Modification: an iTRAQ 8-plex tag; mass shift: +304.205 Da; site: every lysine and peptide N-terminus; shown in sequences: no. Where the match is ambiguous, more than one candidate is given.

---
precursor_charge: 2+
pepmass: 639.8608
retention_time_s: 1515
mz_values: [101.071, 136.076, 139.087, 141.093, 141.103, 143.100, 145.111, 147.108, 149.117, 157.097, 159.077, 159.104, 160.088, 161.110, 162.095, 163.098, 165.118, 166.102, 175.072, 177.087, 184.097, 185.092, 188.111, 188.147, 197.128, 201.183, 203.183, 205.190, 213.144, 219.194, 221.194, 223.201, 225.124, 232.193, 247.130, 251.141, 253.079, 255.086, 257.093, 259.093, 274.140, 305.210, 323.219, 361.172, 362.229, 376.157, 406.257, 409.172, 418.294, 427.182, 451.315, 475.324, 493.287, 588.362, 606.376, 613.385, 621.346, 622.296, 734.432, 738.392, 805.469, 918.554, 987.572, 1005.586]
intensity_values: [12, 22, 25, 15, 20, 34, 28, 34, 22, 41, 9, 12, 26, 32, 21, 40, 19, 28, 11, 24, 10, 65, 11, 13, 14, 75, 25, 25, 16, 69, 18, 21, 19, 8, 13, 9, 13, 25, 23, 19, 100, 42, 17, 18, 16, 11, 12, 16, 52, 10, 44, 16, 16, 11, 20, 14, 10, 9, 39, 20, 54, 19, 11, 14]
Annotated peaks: [(177.087, "y_2"), (274.140, "y_3"), (361.172, "y_4"), (406.257, "b_1"), (493.287, "b_2"), (606.376, "b_3"), (734.432, "b_4"), (805.469, "b_5"), (918.554, "b_6"), (1005.586, "b_7"), (159.077, "y_2-H2O"), (588.362, "b_3-H2O"), (987.572, "b_7-H2O"), (101.071, "imm Q"), (305.210, "whole tag")]
Best candidate: TSLQALSPSA, probability 99%
Modifications: only the fixed ones
Formula: C48[13C]7H95N14[15N]O19
Precursor mass error: -5.0 ppm
Matched intensity: 26%
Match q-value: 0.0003
Organism: Acanthochromis polyacanthus
Observed mass: 1277.707 Da
Stretches of unproven order: S9-A10

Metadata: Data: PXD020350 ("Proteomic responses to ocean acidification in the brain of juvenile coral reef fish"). Derived from Acanthochromis polyacanthus. Proteins were digested with trypsin. Source instrument: Q Exactive HF.